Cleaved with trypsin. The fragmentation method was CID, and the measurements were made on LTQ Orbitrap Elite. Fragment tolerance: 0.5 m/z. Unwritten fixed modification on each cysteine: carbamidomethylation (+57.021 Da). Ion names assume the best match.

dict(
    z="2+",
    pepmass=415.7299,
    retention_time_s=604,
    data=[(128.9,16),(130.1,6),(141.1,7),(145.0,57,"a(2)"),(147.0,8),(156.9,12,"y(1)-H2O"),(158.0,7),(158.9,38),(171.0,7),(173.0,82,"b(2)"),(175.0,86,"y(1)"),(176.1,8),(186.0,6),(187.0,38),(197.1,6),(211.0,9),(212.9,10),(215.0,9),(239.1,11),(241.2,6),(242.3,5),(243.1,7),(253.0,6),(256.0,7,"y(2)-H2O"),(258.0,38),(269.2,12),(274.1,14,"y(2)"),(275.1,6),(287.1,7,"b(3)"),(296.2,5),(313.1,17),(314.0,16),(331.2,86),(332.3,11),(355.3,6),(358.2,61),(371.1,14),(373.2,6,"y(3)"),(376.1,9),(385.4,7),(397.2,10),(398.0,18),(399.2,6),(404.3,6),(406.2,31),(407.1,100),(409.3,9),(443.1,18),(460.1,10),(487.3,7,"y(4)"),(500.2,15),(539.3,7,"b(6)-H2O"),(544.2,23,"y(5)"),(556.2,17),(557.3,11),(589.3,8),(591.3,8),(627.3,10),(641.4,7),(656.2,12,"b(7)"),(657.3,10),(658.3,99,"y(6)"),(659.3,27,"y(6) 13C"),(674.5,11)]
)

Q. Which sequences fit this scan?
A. TANGNVVR
Estimated confidence: probable, 95%

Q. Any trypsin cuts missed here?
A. No, none.

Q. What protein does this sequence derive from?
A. Uncharacterized protein YfeY (yfeY, P76537), residues 76 to 83.

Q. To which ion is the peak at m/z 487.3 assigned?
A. The identity of the m/z 487.3 peak is y(4): the last 4 residues (NVVR), charge 1+.